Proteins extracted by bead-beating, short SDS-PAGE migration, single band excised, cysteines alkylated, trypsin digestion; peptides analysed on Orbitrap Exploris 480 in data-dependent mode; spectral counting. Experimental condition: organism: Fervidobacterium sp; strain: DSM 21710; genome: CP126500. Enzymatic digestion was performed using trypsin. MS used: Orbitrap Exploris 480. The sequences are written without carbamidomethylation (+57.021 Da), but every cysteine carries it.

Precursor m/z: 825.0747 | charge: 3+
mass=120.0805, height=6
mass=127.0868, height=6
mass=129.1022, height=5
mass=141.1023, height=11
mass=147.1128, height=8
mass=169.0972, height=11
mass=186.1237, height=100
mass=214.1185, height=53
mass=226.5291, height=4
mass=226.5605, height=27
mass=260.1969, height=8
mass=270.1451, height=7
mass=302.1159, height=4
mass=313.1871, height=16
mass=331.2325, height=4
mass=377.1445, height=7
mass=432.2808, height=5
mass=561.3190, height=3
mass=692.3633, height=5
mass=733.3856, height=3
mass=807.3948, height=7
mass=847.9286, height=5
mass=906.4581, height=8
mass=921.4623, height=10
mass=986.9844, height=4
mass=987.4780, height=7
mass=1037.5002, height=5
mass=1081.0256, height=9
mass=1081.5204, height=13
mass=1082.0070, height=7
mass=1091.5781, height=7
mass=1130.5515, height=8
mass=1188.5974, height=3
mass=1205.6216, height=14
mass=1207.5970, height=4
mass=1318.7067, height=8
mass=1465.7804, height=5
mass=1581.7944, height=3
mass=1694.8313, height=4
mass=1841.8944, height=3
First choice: NVVSTMFNDFINGKVDMETAIK
Chance of being right: 99%
Mods: none
Formula: C108H173N27O35S2
Calculated monoisotopic mass: 2472.2029 Da
Precursor error: -0.2 ppm
Share of listed intensity explained: 80%
Bonds covered: 18 of 21
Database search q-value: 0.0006
Observed mass: 2472.202 Da
Labelled peaks:
mz,ion
186.1237,a(2)
214.1185,b(2)
313.1871,b(3)
1205.6216,y(11)
1081.5204,y(19)²⁺+i
921.4623,y(16)²⁺
1081.0256,y(19)²⁺
906.4581,y(8)
1130.5515,y(20)²⁺
1318.7067,y(12)
147.1128,y(1)
260.1969,y(2)
1091.5781,y(10)
377.1445,int(FND)
807.3948,y(7)
987.4780,y(17)²⁺+i
120.0805,immonium F
1037.5002,y(18)²⁺
432.2808,y(4)
129.1022,y(1)-H2O
692.3633,y(6)
1465.7804,y(13)
847.9286,y(15)²⁺
1694.8313,y(15)
986.9844,y(17)²⁺
331.2325,y(3)
1188.5974,y(11)-NH3
733.3856,y(13)²⁺
1841.8944,y(16)
561.3190,y(5)